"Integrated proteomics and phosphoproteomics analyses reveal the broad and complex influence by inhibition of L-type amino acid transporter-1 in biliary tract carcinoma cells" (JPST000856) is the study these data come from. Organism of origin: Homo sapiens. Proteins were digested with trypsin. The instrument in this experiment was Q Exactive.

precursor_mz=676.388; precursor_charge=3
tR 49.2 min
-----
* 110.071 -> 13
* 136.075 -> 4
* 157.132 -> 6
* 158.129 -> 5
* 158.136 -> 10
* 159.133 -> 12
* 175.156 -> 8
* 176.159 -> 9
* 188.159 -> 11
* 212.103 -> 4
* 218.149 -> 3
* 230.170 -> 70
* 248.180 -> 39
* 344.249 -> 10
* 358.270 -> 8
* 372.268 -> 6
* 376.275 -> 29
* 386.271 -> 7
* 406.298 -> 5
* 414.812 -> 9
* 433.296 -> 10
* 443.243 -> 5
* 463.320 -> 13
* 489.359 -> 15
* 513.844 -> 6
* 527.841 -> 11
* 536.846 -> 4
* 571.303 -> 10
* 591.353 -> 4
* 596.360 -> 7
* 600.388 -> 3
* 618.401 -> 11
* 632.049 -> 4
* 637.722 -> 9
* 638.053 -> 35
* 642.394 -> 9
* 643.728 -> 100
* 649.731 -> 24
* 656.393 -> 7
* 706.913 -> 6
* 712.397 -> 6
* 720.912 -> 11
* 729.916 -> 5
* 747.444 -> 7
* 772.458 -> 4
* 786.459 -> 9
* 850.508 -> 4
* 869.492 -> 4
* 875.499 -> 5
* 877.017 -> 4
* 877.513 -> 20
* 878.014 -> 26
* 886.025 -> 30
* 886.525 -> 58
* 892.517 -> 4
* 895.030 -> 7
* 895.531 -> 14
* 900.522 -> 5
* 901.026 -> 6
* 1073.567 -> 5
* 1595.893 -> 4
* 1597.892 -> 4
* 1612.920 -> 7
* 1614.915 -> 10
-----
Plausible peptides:
1. [TMT6plex]-RK[TMT6plex]LS[Phospho]EQEELK[TMT6plex] - firm
Modified residues: a TMT 6/10/11-plex tag on the N-terminus, a TMT 6/10/11-plex tag on K2, phosphorylation on S4 and a TMT 6/10/11-plex tag on K10
Molecular formula: C77[13C]12H155N19[15N]3O28P
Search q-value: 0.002
Source protein: Structural maintenance of chromosomes flexible hinge domain-containing protein 1 (SMCHD1, A6NHR9)
Location: 1694-1703
Neutral mass: 2026.142 Da
Order taken from the database: L3-E5
Explained peaks: 643.728 -> precursor-H3PO4^3, 230.170 -> intact tag, 376.275 -> y1, 489.359 -> y2, 463.320 -> b4-H3PO4^2, 618.401 -> y3, 527.841 -> b5-H3PO4^2, 720.912 -> b8-H3PO4^2, 747.444 -> y4, 386.271 -> b1, 656.393 -> b7-H3PO4^2, 372.268 -> b2^2, 875.499 -> y5, 1073.567 -> y7-H3PO4, 772.458 -> y9-H3PO4^2, 600.388 -> y3-H2O